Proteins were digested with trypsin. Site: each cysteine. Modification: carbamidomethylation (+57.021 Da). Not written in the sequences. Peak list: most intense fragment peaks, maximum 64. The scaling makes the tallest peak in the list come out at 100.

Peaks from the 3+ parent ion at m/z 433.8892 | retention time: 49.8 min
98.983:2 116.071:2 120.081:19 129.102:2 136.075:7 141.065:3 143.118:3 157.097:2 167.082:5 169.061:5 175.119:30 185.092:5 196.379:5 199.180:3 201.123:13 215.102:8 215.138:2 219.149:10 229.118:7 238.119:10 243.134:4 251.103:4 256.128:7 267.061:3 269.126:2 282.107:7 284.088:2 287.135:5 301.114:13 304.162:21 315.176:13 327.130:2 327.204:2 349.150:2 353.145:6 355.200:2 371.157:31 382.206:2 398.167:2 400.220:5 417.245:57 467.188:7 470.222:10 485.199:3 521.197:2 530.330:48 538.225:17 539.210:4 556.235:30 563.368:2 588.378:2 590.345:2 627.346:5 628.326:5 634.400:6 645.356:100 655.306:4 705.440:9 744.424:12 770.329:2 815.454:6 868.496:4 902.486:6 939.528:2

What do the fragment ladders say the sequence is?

From precursor m/z 433.8892 and charge 3+, the neutral mass comes to 1298.646 Da.

For the y series, read from the C-terminus and start from water plus a proton (19.018):
y1 175.119: +156.101 = R
y2 304.162: +129.043 = E
y3 417.245: +113.083 = L/I
y4 530.330: +113.085 = L/I
y5 645.356: +115.026 = D
y6 744.424: +99.068 = V
y7 815.454: +71.030 = A
y8 902.486: +87.032 = S
Gap between the last y ion and the whole peptide (MH+): 397.17 = a gap, not read here

b series read N-terminus first; origin at a proton (1.007):
b ion 301.114: +300.107 = a mass that would fit H + Y, or N + W
b ion 398.167: +97.053 = P
b ion 485.199: +87.032 = S
b ion 556.235: +71.036 = A
b ion 655.306: +99.071 = V
b ion 770.329: +115.023 = D

Putting the steps together: <300.107>PSAVDLLER. This is not a full sequence. Any L could be I.

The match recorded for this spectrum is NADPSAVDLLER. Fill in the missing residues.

300.107: NAD, 300.107 by calculation
The whole peptide comes to 1298.647 Da, against 1298.646 measured.

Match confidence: confident, 99%
Assignments: int PS-CO = 157.097, int PS-H2O = 167.082, b_2-NH3 = 169.061, y_1 = 175.119, int PS = 185.092, int DL-CO = 201.123, int VD = 215.102, int LE-CO = 215.138, int DL = 229.118, int PSA-H2O = 238.119, int LE = 243.134, int PSA = 256.128, b_3-NH3 = 284.088, y_2-NH3 = 287.135, b_3 = 301.114, y_2 = 304.162, int PSAV = 355.200, int ADPS = 371.157, b_4 = 398.167, y_3-NH3 = 400.220, y_3 = 417.245, b_5-H2O = 467.188, int PSAVD = 470.222, b_5 = 485.199, y_4 = 530.330, b_6-H2O = 538.225, b_6-NH3 = 539.210, b_6 = 556.235, y_5-H2O = 627.346, y_5-NH3 = 628.326, y_5 = 645.356, b_7 = 655.306, y_6 = 744.424, b_8 = 770.329, y_7 = 815.454, y_8 = 902.486